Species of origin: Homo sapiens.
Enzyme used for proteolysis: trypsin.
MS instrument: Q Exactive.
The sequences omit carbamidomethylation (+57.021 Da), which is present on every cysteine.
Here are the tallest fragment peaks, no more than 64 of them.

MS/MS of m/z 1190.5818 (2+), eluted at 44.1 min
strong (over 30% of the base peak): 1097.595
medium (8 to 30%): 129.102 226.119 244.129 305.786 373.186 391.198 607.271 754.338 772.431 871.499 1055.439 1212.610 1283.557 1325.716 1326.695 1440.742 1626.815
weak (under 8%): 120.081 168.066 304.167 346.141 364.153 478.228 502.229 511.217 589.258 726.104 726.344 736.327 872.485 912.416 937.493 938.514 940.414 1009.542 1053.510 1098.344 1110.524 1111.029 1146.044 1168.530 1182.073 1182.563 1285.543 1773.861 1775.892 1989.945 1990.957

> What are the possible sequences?
DKFSEFWDLDPEVRPTSAVAA
Confidence: 0.99
Next best: n/a

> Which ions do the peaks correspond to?
120.081 -> immonium F, 226.119 -> b2-H2O, 244.129 -> b2, 346.141 -> int(FSE-H2O), 364.153 -> int(FSE), 373.186 -> b3-H2O, 391.198 -> b3, 478.228 -> b4, 511.217 -> int(FSEF), 589.258 -> b5-H2O, 607.271 -> b5, 726.344 -> a6, 736.327 -> b6-H2O, 754.338 -> b6, 772.431 -> y8, 871.499 -> y9, 940.414 -> b7, 1055.439 -> b8, 1097.595 -> y11, 1110.524 -> b19++, 1111.029 -> b19++ isotope, 1146.044 -> b20++, 1168.530 -> b9, 1182.073 -> p-NH3++, 1212.610 -> y12, 1283.557 -> b10, 1325.716 -> y13, 1440.742 -> y14, 1626.815 -> y15, 1773.861 -> y16, 1989.945 -> y18